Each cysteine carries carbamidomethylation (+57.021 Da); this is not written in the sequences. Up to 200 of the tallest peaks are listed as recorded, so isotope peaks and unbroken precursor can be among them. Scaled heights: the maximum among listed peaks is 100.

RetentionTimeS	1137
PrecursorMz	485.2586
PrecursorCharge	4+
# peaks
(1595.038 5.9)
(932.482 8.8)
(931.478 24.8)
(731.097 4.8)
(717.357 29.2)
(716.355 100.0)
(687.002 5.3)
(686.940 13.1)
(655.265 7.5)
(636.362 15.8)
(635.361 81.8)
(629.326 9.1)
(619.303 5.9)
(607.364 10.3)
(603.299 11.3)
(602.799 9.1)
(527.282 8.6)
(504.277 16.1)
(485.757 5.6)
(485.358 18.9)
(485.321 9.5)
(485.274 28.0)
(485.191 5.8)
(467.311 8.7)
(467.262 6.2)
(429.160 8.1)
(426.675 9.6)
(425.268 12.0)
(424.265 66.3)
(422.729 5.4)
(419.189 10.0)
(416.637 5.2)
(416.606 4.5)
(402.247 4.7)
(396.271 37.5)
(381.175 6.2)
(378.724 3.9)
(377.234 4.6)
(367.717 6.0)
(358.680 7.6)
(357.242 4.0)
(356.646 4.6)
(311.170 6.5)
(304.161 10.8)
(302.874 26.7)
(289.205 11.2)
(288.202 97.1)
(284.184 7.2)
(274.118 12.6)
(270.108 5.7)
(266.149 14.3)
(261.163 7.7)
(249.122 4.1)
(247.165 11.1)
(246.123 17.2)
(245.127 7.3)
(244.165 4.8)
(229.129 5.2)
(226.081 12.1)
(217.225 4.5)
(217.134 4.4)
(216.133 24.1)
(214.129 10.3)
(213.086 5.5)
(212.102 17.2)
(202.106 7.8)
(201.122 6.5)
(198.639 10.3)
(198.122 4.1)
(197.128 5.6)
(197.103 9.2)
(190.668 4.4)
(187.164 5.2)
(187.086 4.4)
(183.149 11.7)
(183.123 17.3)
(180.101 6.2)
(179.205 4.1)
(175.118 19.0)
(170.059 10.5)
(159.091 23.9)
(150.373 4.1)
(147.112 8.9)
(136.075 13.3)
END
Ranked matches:
- GRPIPNVSWSKPDTDLR (confidence 0.99)
Precursor mass error: -3.4 ppm
Explained intensity: 63%
Bond coverage: 12 of 16
Organism: Mus musculus
Fragment annotation:
imm. W	159.091
y1+	175.118
b2-NH3+	197.103
internal SK-H2O	198.122
internal PN	212.102
internal PD	213.086
b2+	214.129
internal SK	216.133
internal SK iso1	217.134
internal SW-CO	246.123
b5++	261.163
internal SW	274.118
y2+	288.202
y2+ iso1	289.205
internal PNV	311.170
y6++	358.680
b7++	367.717
a4+	396.271
y7++	422.729
b4+	424.265
b4+ iso1	425.268
internal PDTD	429.160
y4+	504.277
y10++	602.799
y10++ iso1	603.299
a6+	607.364
y5+	619.303
b6+	635.361
b6+ iso1	636.362
y6+	716.355
y6+ iso1	717.357
y8+	931.478
y8+ iso1	932.482

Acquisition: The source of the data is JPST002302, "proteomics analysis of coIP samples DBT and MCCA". The sample was prepared from Mus musculus. Experimental condition: treatment: anti-DBT antibody pull-down. Protease for the digest: trypsin. The measurements used Q Exactive as the mass spectrometer and HCD for fragmentation.